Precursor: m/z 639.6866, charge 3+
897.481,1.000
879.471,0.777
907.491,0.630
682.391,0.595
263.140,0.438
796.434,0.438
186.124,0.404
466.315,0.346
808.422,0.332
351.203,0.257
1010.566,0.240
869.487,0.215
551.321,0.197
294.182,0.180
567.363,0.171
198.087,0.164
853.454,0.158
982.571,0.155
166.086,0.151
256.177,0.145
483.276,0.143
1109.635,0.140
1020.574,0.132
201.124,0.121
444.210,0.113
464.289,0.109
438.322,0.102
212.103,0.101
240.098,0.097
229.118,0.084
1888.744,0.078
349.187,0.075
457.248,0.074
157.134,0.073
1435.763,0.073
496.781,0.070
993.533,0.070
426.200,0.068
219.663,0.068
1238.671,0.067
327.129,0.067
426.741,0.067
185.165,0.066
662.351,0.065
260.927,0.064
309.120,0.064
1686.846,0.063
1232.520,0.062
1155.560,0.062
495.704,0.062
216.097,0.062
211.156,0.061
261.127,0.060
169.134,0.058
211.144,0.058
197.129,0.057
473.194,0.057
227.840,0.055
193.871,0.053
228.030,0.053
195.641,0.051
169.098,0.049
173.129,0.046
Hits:
1. RVPITDNTIVEQSLGKF - 99%
Formula: C85H141N23O27 | Monoisotopic mass: 1916.0367 Da | Share of listed intensity explained: 77% | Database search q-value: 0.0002 | From protein: Large ribosomal subunit protein uL30 (rpl-7, O01802) | Protein positions: 162-178 | Protein's organism: Caenorhabditis elegans | Measured neutral mass: 1916.038 Da | Cleavage: one end was not made by the enzyme | Order taken from the database: R1-V2, P3-I4
Peak identities:
* 166.086 = y1+
* 294.182 = y2+
* 351.203 = y3+
* 464.289 = y4+
* 551.321 = y5+
* 808.422 = y7+
* 907.491 = y8+
* 1020.574 = y9+
* 256.177 = b2+
* 466.315 = b4+
* 567.363 = b5+
* 682.391 = b6+
* 796.434 = b7+
* 897.481 = b8+
* 1010.566 = b9+
* 1109.635 = b10+
* 1238.671 = b11+
* 662.351 = y6-NH3+
* 879.471 = b8-H2O+
* 993.533 = b9-NH3+
* 496.781 = b9-H2O++
* 1435.763 = b13-H2O+
* 438.322 = a4+
* 869.487 = a8+
* 982.571 = a9+
* 169.134 = internal VP-CO
* 173.129 = internal SL-CO
* 186.124 = internal GK
* 197.129 = internal VP
* 198.087 = internal NT-H2O
* 201.124 = internal SL
* 211.144 = internal PI
* 216.097 = internal NT
* 229.118 = internal VE
* 444.210 = internal ITDN

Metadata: This sample is of Caenorhabditis elegans origin. Digestion enzyme: chymotrypsin.